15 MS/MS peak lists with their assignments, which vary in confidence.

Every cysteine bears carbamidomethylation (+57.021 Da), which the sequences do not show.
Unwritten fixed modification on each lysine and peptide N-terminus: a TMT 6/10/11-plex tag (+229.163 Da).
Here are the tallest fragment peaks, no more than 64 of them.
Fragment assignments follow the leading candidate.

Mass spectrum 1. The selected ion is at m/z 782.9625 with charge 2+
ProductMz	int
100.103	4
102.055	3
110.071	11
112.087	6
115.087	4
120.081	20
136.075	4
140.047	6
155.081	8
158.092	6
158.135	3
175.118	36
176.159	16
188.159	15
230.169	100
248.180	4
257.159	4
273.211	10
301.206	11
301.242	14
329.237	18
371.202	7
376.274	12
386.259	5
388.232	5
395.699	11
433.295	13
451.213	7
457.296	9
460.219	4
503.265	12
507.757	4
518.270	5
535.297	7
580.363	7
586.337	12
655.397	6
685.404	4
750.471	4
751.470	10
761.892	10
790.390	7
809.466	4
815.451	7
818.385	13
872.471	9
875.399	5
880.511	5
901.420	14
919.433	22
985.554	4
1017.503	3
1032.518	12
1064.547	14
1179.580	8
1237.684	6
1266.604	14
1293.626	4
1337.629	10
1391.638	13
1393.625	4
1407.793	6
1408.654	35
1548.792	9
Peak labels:
m/z 230.169: intact tag
m/z 120.081: immonium F
m/z 329.237: b1
m/z 301.242: a1
m/z 433.295: y2
m/z 376.274: y1
m/z 586.337: b3
m/z 751.470: y5 13C
m/z 457.296: b2
m/z 580.363: y3
m/z 750.471: y5
m/z 685.404: b4
m/z 102.055: immonium E
Interpretation: VQEVEGIFGK at M+1 (confidence 0.95)

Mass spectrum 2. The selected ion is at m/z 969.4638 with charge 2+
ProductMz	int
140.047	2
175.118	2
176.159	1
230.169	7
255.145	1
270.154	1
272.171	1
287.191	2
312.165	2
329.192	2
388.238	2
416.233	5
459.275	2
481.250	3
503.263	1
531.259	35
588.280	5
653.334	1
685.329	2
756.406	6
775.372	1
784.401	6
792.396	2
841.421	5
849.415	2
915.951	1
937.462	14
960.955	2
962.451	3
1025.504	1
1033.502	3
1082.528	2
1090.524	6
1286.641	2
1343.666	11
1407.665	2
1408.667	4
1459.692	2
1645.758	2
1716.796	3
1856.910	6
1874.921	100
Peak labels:
m/z 531.259: b3
m/z 937.462: parent-CH4SO++
m/z 1343.666: y15-CH4SO
m/z 230.169: intact tag
m/z 756.406: a6
m/z 1090.524: y12-CH4SO
m/z 784.401: b6
m/z 588.280: b4
m/z 841.421: b7
m/z 416.233: b2
m/z 1033.502: y11-CH4SO
m/z 1082.528: b10
m/z 287.191: b1
m/z 792.396: y8-CH4SO
m/z 388.238: a2
m/z 329.192: y3
m/z 960.955: parent-NH3++
m/z 175.118: y1
m/z 685.329: b5
m/z 1407.665: y15
m/z 849.415: y9-CH4SO
m/z 1286.641: y14-CH4SO
m/z 312.165: y3-NH3
m/z 1025.504: b9
m/z 272.171: y2
m/z 503.263: a3
m/z 255.145: y2-NH3
Interpretation: GEDGPVGPSGP[+15.9949]P[+15.9949]GPM[+15.9949]GPR (confidence 0.25) or GEDGPVGPSGPP[+15.9949]GP[+15.9949]M[+15.9949]GPR (confidence 0.25) or GEDGPVGPSGP[+15.9949]P[+15.9949]GP[+15.9949]MGPR (confidence 0.20) or something else (confidence 0.30)

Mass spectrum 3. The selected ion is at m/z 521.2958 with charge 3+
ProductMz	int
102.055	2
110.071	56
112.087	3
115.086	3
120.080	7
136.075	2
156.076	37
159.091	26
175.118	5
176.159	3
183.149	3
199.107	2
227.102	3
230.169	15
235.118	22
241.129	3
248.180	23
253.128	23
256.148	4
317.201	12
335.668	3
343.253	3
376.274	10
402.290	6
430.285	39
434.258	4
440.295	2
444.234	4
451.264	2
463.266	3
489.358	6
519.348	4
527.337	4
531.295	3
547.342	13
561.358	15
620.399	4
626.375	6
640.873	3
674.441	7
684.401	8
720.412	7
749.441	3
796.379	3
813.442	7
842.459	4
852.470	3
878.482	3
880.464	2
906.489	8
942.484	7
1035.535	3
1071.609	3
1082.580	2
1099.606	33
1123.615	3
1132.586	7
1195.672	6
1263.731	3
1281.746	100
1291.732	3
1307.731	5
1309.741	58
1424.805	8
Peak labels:
m/z 1281.746: a9
m/z 1309.741: b9
m/z 110.071: immonium H
m/z 430.285: b2
m/z 156.076: y1
m/z 1099.606: b7
m/z 159.091: immonium W
m/z 253.128: y2
m/z 235.118: y2-H2O
m/z 230.169: intact tag
m/z 317.201: b1
m/z 906.489: y7
m/z 1132.586: y9
m/z 720.412: y6
m/z 402.290: a2
m/z 527.337: b3
m/z 444.234: int(WTR)
m/z 842.459: b5
m/z 112.087: immonium R-NH3
m/z 227.102: int(PE)
m/z 1071.609: a7
m/z 1035.535: y8
m/z 463.266: y4
m/z 1291.732: b9-H2O
m/z 1082.580: b7-NH3
m/z 199.107: int(PE-CO)
m/z 102.055: immonium E
Interpretation: SLPEWTRPLPH (confidence 0.99)

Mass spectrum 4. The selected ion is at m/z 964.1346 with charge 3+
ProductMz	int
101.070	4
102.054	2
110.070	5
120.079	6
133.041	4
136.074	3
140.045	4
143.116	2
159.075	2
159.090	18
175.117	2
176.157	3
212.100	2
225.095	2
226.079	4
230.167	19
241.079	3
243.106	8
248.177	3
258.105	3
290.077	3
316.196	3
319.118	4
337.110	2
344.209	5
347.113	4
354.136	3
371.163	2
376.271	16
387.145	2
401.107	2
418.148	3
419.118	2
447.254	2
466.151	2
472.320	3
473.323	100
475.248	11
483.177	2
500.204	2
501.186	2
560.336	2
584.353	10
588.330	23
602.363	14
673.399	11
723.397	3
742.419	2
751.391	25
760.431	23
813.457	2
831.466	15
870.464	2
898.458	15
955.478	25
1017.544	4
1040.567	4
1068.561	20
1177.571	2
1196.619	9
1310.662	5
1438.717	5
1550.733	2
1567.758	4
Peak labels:
m/z 473.323: y2
m/z 751.391: b4
m/z 955.478: b6
m/z 760.431: y5
m/z 588.330: b3
m/z 1068.561: b7
m/z 230.167: intact tag
m/z 159.090: immonium W
m/z 376.271: y1
m/z 831.466: y6
m/z 898.458: b5
m/z 602.363: y3
m/z 673.399: y4
m/z 475.248: b2
m/z 584.353: y3-H2O
m/z 1196.619: b8
m/z 243.106: int(QN)
m/z 120.079: immonium F
m/z 1438.717: b10
m/z 344.209: b1
m/z 1310.662: b9
m/z 133.041: immonium C(cam)
m/z 1567.758: b11
m/z 101.070: immonium Q
m/z 1040.567: a7
m/z 136.074: immonium Y
m/z 723.397: a4
m/z 258.105: int(QE)
m/z 290.077: int(EC)
m/z 102.054: immonium E
m/z 447.254: a2
m/z 560.336: a3
m/z 870.464: a5
m/z 1550.733: b11-NH3
m/z 419.118: int(EEC)
m/z 813.457: y6-H2O
m/z 371.163: int(QNQ)
m/z 401.107: int(EEC-H2O)
m/z 501.186: int(NQEE)
m/z 159.075: int(AS)
m/z 742.419: y5-H2O
m/z 500.204: int(QNQE)
m/z 387.145: int(QEE)
Interpretation: NMLYFGIQNQEECW[+15.9949]ASAEPK at M+1 (confidence 0.99)

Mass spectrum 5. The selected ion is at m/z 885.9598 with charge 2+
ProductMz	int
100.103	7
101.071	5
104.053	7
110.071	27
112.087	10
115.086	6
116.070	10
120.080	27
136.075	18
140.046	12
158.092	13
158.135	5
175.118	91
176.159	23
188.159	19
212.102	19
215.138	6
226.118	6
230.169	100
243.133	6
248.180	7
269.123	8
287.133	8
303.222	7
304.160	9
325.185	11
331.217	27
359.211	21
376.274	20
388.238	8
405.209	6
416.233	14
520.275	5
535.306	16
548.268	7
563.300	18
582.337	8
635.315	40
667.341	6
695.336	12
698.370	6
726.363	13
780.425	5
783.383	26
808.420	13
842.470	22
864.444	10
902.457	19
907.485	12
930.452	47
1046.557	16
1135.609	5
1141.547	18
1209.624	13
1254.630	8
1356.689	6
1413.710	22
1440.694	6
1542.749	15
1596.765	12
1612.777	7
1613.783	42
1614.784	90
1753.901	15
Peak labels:
m/z 230.169: intact tag
m/z 175.118: y1
m/z 635.315: y5
m/z 331.217: b1
m/z 120.080: immonium F
m/z 808.420: b5
m/z 158.092: y1-NH3
m/z 695.336: b4
m/z 907.485: b6
m/z 112.087: immonium R-NH3
m/z 304.160: y2
m/z 388.238: b2
m/z 287.133: y2-NH3
m/z 548.268: b3
m/z 303.222: a1
m/z 104.053: immonium M
m/z 667.341: a4
m/z 520.275: a3
m/z 780.425: a5
Interpretation: TGCFIVIDSMLER at M+1 (confidence 0.99)

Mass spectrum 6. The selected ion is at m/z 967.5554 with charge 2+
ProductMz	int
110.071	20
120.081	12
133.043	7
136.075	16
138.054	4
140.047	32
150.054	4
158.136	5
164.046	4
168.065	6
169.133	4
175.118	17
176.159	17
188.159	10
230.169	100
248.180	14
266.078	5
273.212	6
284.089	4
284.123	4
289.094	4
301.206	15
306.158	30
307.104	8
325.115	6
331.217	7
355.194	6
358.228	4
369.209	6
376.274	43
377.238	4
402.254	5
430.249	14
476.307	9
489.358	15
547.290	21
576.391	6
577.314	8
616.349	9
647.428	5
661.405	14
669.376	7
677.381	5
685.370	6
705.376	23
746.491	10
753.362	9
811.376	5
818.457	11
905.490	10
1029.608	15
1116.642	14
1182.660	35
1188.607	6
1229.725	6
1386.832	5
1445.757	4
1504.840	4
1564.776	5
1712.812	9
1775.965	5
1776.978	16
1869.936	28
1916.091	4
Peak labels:
m/z 230.169: intact tag
m/z 376.274: y1
m/z 705.376: b4
m/z 1029.608: y8
m/z 489.358: y2
m/z 301.206: b1
m/z 430.249: b2
m/z 1116.642: y9
m/z 120.081: immonium F
m/z 818.457: b5
m/z 905.490: b6
m/z 746.491: y5
m/z 577.314: b3
m/z 1188.607: b9
m/z 1229.725: y10
m/z 273.212: a1
m/z 576.391: y3
m/z 369.209: int(ISPA)
m/z 647.428: y4
m/z 677.381: a4
m/z 402.254: a2
m/z 1445.757: b12
m/z 284.123: int(PAD)
m/z 1504.840: y12
Interpretation: AEFQISPADVASLK (confidence 0.75) or something else (confidence 0.25)

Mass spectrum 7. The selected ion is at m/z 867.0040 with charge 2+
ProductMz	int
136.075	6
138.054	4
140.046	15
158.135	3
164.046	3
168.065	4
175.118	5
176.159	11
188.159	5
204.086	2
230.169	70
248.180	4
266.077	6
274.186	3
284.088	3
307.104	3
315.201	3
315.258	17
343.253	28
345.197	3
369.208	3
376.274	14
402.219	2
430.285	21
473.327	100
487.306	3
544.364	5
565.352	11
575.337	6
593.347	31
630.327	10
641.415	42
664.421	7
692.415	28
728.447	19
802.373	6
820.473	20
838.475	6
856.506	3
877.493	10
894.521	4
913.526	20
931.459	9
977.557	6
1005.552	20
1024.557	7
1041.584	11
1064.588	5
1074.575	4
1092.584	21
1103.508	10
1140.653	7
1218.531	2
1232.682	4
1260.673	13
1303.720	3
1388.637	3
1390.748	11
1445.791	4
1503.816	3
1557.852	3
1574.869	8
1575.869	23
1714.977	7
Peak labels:
m/z 473.327: y2
m/z 230.169: intact tag
m/z 641.415: y4
m/z 593.347: b3
m/z 343.253: b1
m/z 692.415: b4
m/z 430.285: b2
m/z 1092.584: b8
m/z 1005.552: b7
m/z 820.473: b5
m/z 913.526: y7
m/z 728.447: y5
m/z 315.258: a1
m/z 376.274: y1
m/z 1260.673: b10
m/z 565.352: a3
m/z 1041.584: y8
m/z 1390.748: y11
m/z 877.493: b6
m/z 664.421: a4
m/z 1024.557: y8-NH3
m/z 1140.653: y9
m/z 136.075: immonium Y
m/z 575.337: b3-H2O
m/z 977.557: a7
m/z 544.364: y3
m/z 1064.588: a8
m/z 1232.682: a10
m/z 1074.575: b8-H2O
m/z 1303.720: y10
m/z 856.506: y6
Interpretation: ISYVQGQSPAPK (confidence 0.99)

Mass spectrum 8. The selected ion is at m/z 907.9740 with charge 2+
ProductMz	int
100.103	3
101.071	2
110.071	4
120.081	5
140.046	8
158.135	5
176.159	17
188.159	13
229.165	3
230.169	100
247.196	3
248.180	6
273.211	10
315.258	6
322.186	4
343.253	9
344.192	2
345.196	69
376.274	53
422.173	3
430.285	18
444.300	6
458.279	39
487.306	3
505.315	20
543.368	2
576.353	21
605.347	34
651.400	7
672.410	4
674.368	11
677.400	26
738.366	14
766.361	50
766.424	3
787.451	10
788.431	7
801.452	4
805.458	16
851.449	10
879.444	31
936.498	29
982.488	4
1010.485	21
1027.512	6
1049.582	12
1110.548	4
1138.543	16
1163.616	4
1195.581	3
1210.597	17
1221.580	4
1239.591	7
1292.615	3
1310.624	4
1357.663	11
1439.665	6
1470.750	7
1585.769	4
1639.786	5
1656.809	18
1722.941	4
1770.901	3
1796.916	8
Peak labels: none made
Interpretation: unidentified

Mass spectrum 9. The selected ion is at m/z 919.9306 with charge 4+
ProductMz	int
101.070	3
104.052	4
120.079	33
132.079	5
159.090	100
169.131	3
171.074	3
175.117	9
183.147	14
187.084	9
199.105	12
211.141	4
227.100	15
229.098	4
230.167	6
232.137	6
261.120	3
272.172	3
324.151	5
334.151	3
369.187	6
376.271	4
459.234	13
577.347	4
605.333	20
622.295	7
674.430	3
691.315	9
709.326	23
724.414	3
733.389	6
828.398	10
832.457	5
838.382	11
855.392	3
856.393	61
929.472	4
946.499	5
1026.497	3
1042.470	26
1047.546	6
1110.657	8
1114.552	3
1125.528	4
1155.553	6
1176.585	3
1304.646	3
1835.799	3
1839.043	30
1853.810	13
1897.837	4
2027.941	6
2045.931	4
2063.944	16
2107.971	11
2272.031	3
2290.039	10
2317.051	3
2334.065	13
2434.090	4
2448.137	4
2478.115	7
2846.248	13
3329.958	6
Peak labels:
m/z 159.090: immonium W
m/z 856.393: b5
m/z 120.079: immonium F
m/z 1042.470: b6
m/z 709.326: b4
m/z 605.333: y5
m/z 183.147: int(PI-CO)
m/z 2334.065: y20
m/z 459.234: b2
m/z 199.105: int(TP)
m/z 838.382: b5-H2O
m/z 828.398: a5
m/z 691.315: b4-H2O
m/z 175.117: y1
m/z 622.295: b3
m/z 1155.553: b7
m/z 230.167: intact tag
m/z 733.389: y6
m/z 1047.546: y9
m/z 232.137: y2
m/z 832.457: y7
m/z 946.499: y8
m/z 1897.837: b14-NH3
m/z 929.472: y8-NH3
m/z 229.098: int(PM)
m/z 104.052: immonium M
m/z 211.141: int(PI)
m/z 334.151: int(FW)
m/z 2317.051: y20-NH3
m/z 1176.585: y10
m/z 261.120: int(PY)
m/z 101.070: immonium Q
m/z 1304.646: y11
Interpretation: NDYSFWLSTPEPIPMMPVQETNVQPYIGR with a calcium ion in place of two protons (+37.947 Da); the site is not settled (confidence 0.90)

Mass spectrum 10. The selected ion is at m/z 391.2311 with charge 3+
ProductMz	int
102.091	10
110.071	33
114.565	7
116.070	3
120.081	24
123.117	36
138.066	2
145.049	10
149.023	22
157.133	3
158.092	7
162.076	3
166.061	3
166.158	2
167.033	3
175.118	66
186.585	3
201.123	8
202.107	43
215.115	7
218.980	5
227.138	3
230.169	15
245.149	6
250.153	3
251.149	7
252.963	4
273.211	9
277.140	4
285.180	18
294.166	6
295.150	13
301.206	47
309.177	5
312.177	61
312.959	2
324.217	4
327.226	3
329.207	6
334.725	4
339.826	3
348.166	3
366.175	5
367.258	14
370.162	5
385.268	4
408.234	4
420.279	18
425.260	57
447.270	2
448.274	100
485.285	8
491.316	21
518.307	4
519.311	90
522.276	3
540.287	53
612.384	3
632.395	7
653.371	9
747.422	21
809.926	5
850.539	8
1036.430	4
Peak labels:
m/z 448.274: b2
m/z 519.311: b3
m/z 175.118: y1
m/z 312.177: y2
m/z 425.260: y3
m/z 540.287: y4
m/z 301.206: b1
m/z 110.071: immonium H
m/z 120.081: immonium F
m/z 747.422: b5
m/z 491.316: a3
m/z 420.279: a2
m/z 230.169: intact tag
m/z 295.150: y2-NH3
m/z 273.211: a1
m/z 653.371: y5
m/z 632.395: b4
m/z 158.092: y1-NH3
m/z 251.149: int(LH)
m/z 294.166: y2-H2O
m/z 366.175: int(DLH)
m/z 408.234: y3-NH3
m/z 522.276: y4-H2O
Interpretation: AFALDLHR (confidence 0.99)

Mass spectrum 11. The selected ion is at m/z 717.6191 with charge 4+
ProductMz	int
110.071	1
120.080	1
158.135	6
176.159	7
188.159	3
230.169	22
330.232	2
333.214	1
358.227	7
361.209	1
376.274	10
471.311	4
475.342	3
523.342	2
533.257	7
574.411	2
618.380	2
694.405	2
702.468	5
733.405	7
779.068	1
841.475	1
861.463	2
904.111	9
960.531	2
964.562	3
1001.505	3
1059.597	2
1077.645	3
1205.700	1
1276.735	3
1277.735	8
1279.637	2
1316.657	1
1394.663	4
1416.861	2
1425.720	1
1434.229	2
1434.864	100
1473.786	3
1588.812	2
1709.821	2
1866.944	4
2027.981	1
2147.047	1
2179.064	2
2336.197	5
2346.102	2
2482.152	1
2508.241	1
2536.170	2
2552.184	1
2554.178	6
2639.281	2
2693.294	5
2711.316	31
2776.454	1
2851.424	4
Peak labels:
m/z 230.169: intact tag
m/z 376.274: y1
m/z 533.257: b3
m/z 1473.786: y8
m/z 1001.505: y6
m/z 694.405: y4
m/z 523.342: y2
m/z 1588.812: y9
m/z 361.209: b1
m/z 120.080: immonium F
m/z 333.214: a1
m/z 841.475: y5
Interpretation: MGDLCKDDKDCFGNFK at M+1 (confidence 0.90)

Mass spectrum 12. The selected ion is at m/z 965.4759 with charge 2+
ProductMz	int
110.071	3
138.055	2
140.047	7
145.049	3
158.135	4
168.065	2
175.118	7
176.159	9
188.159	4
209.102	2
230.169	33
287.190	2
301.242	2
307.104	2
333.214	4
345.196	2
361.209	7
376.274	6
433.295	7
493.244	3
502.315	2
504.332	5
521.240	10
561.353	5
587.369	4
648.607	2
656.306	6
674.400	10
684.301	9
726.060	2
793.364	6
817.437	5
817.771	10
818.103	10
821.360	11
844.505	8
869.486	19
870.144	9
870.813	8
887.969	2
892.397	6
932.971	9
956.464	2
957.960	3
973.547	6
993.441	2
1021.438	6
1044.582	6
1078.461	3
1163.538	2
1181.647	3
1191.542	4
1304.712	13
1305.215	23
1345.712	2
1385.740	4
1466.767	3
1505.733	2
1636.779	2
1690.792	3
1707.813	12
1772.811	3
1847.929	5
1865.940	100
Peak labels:
m/z 230.169: intact tag
m/z 821.360: b4
m/z 674.400: y5-CH4SO
m/z 521.240: b2
m/z 932.971: parent-CH4SO++
m/z 684.301: b3
m/z 844.505: y7-CH4SO
m/z 361.209: b1
m/z 433.295: y2
m/z 656.306: a3
m/z 892.397: b5
m/z 1044.582: y9-CH4SO
m/z 793.364: a4
m/z 376.274: y1
m/z 973.547: y8-CH4SO
m/z 1021.438: b6
m/z 504.332: y3
m/z 333.214: a1
m/z 1191.542: b8
m/z 587.369: y4-CH4SO
m/z 110.071: immonium H
m/z 1078.461: b7
m/z 493.244: a2
m/z 1181.647: y10-CH4SO
m/z 993.441: a6
m/z 956.464: parent-NH3++
Interpretation: MCYHAEGISM[+15.9949]AGK at M+1 (confidence 0.99)

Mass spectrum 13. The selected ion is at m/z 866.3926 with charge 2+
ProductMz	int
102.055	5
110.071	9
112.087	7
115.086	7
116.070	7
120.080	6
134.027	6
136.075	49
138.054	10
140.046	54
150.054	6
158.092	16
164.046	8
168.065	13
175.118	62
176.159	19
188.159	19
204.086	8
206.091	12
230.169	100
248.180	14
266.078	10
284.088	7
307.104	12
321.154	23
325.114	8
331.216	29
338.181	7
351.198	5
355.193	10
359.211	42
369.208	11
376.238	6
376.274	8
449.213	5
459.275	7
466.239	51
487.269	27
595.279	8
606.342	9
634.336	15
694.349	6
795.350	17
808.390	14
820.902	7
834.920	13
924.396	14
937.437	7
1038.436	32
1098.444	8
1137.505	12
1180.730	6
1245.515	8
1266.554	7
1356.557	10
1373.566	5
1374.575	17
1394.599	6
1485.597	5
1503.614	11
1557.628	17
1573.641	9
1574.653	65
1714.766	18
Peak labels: none made
Interpretation: unidentified

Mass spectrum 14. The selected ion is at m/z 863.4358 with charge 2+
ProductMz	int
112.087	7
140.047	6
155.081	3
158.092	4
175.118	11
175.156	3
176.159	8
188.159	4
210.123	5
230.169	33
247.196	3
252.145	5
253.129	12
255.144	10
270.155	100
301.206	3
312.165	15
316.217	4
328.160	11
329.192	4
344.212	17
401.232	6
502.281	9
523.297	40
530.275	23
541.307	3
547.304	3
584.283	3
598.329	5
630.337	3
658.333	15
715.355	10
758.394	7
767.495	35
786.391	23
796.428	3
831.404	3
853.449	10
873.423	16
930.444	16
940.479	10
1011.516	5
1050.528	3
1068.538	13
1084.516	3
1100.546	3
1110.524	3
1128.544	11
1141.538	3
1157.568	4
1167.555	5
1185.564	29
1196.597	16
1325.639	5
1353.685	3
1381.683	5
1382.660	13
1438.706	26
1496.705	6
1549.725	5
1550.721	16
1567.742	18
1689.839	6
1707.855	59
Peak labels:
m/z 230.169: intact tag
m/z 1185.564: b11
m/z 786.391: b6
m/z 530.275: b3
m/z 344.212: b1
m/z 930.444: b8
m/z 1196.597: y13
m/z 873.423: b7
m/z 658.333: b4
m/z 312.165: y3-NH3
m/z 1068.538: y12
m/z 1382.660: y15
m/z 1128.544: b10
m/z 175.118: y1
m/z 715.355: b5
m/z 940.479: y10
m/z 853.449: y9
m/z 255.144: y2-NH3
m/z 502.281: a3
m/z 758.394: a6
m/z 112.087: immonium R-NH3
m/z 401.232: b2
m/z 1325.639: y14
m/z 1011.516: y11
m/z 598.329: y6
m/z 1167.555: b11-H2O
m/z 158.092: y1-NH3
m/z 329.192: y3
m/z 316.217: a1
m/z 1157.568: a11
m/z 796.428: y8
m/z 1050.528: y12-H2O
m/z 155.081: int(GP)
m/z 1100.546: a10
m/z 630.337: a4
m/z 541.307: y5
m/z 1110.524: b10-H2O
Interpretation: NGEQGASGPTGP[+15.9949]VGPR (confidence 0.60) or NGEQGASGPTGPVGP[+15.9949]R (confidence 0.10) or something else (confidence 0.30)

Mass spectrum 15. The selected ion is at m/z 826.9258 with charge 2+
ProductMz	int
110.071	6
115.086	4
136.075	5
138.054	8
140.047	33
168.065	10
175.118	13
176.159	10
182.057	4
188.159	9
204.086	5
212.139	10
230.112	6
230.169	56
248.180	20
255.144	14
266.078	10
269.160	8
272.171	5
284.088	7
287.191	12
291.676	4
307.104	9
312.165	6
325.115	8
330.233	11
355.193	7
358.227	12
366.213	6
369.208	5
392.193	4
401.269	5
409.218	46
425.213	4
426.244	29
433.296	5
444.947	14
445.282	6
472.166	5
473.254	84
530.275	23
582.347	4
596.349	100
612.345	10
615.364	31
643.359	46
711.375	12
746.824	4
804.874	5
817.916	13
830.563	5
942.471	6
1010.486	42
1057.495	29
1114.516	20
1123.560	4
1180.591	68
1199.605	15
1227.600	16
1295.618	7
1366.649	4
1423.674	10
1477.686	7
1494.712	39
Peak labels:
m/z 596.349: y6
m/z 473.254: b3
m/z 1180.591: y12
m/z 230.169: intact tag
m/z 409.218: y4-NH3
m/z 643.359: b5
m/z 1010.486: y10
m/z 615.364: a5
m/z 426.244: y4
m/z 1057.495: b9
m/z 530.275: b4
m/z 1114.516: b10
m/z 1227.600: b11
m/z 1199.605: a11
m/z 255.144: y2-NH3
m/z 175.118: y1
m/z 817.916: parent-H2O++
m/z 358.227: b2
m/z 711.375: y7
m/z 287.191: b1
m/z 330.233: a2
m/z 1295.618: y13
m/z 312.165: y3-NH3
m/z 942.471: b8
m/z 472.166: int(P[+15.9949]GEDG)
m/z 272.171: y2
m/z 1123.560: y11
m/z 1366.649: y14
Interpretation: GADGLP[+15.9949]GEDGIPGPR (confidence 0.70) or something else (confidence 0.30)

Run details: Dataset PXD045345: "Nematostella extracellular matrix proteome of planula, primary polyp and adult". The sample was sourced from Nematostella vectensis. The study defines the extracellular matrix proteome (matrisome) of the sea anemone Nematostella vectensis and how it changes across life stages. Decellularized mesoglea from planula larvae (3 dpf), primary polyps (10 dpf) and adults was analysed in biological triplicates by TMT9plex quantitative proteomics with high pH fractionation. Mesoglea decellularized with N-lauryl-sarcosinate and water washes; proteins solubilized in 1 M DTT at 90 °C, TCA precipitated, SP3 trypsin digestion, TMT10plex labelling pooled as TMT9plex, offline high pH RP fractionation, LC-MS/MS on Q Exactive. Proteolysis: trypsin. Recorded on Q Exactive.